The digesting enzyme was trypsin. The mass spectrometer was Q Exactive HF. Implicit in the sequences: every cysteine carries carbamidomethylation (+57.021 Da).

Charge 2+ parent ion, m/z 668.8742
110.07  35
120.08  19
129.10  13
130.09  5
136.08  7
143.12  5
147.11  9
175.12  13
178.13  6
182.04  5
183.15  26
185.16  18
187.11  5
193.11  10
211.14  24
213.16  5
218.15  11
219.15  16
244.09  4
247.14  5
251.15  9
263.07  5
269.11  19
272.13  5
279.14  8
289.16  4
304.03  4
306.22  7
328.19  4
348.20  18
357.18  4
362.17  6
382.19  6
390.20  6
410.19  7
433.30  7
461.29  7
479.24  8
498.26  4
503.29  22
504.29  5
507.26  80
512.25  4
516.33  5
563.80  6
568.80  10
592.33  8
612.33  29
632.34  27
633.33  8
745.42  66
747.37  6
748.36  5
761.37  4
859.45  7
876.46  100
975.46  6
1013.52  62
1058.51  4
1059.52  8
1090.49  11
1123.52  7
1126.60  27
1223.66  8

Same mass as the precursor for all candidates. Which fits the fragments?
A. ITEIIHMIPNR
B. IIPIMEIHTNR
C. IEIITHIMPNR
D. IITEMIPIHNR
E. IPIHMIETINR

E fits best.

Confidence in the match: very high
Fragment annotation: 110.07 is Imm-H, 175.12 is y(1), 183.15 is a(2), 211.14 is b(2), 251.15 is int. IH, 269.11 is int. HM, 272.13 is y(2)-NH3, 289.16 is y(2), 306.22 is b(3)-H2O, 348.20 is int. PIH, 382.19 is int. IHM, 433.30 is a(4), 461.29 is b(4), 479.24 is int. PIHM, 498.26 is y(8)-H2O++, 503.29 is y(4), 507.26 is y(8)++, 563.80 is y(9)++, 592.33 is b(5), 612.33 is y(10)++, 632.34 is y(5), 745.42 is y(6), 876.46 is y(7), 1013.52 is y(8), 1126.60 is y(9), 1223.66 is y(10)